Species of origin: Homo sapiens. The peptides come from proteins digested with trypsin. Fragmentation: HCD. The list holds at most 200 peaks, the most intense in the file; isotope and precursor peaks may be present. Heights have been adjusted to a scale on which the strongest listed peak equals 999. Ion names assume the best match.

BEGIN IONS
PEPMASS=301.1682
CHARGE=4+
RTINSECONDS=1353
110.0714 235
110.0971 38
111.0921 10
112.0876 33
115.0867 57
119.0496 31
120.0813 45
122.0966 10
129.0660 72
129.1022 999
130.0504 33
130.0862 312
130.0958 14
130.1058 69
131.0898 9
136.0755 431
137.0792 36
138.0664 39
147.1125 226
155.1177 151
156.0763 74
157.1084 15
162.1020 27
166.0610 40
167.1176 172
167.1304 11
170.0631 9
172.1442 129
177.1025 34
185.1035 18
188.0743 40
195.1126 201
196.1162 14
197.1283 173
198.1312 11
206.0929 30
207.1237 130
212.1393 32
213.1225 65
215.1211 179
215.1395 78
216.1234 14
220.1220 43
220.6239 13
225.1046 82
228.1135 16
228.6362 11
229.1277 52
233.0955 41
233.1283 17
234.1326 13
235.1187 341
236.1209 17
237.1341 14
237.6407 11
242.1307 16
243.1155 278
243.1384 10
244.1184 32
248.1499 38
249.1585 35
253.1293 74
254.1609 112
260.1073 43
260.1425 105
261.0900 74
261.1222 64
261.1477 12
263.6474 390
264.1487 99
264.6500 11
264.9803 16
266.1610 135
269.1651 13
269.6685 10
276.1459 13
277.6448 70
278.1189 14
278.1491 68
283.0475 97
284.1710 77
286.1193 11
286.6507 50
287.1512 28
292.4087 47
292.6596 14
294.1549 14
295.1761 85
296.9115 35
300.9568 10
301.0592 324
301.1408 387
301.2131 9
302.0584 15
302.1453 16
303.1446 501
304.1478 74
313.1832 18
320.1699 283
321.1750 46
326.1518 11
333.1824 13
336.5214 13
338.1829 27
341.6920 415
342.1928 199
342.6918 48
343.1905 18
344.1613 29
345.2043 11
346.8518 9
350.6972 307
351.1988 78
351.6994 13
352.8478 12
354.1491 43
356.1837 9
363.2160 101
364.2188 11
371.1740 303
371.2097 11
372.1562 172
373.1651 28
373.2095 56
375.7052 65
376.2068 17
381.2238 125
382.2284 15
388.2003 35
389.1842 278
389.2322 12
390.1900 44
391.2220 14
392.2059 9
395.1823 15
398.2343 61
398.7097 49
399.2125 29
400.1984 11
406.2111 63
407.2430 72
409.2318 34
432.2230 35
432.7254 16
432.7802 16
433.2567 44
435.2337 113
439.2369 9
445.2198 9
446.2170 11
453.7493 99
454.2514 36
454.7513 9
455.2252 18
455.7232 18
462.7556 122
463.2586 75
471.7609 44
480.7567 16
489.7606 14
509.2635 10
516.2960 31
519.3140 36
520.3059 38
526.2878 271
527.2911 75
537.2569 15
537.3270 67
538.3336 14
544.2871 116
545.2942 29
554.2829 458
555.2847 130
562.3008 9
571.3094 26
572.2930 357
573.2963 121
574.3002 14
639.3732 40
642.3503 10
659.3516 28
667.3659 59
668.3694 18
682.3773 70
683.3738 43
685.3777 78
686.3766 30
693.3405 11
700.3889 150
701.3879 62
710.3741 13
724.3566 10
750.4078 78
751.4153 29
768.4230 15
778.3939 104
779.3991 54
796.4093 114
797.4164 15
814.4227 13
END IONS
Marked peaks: 147.11 [y1] | 284.17 [y2] | 381.22 [y3] | 537.33 [y4] | 269.17 [y4++] | 700.39 [y5] | 350.70 [y5++] | 407.24 [y6++] | 471.76 [y7++] | 260.14 [b2] | 389.18 [b3] | 129.10 [y1-H2O] | 130.09 [y1-NH3] | 266.16 [y2-H2O] | 363.22 [y3-H2O] | 519.31 [y4-H2O] | 462.76 [y7-H2O++] | 242.13 [b2-H2O] | 243.12 [b2-NH3] | 371.17 [b3-H2O] | 372.16 [b3-NH3] | 296.91 [prec-NH3++++] | 391.22 [int RPH] | 433.26 [int IYR] | 554.28 [int YRPH] | 562.30 [int EIYR] | 110.07 [imm H] | 112.09 [imm R-NH3] | 136.08 [imm Y] | 131.09 [y1-NH3 M+1] | 137.08 [imm Y M+1] | 244.12 [b2-NH3 M+1] | 261.15 [b2 M+1] | 269.67 [y4++ M+1] | 351.20 [y5++ M+1] | 351.70 [y5++ M+2] | 364.22 [y3-H2O M+1] | 382.23 [y3 M+1] | 390.19 [b3 M+1] | 463.26 [y7-H2O++ M+1] | 538.33 [y4 M+1] | 555.28 [int YRPH M+1] | 701.39 [y5 M+1]
Peptide matches:
1) KMEIYRPHK 99%
Error: -0.0 ppm
Intensity explained: 37%
Neutral mass: 1200.644 Da
Order taken from the database: K1-M2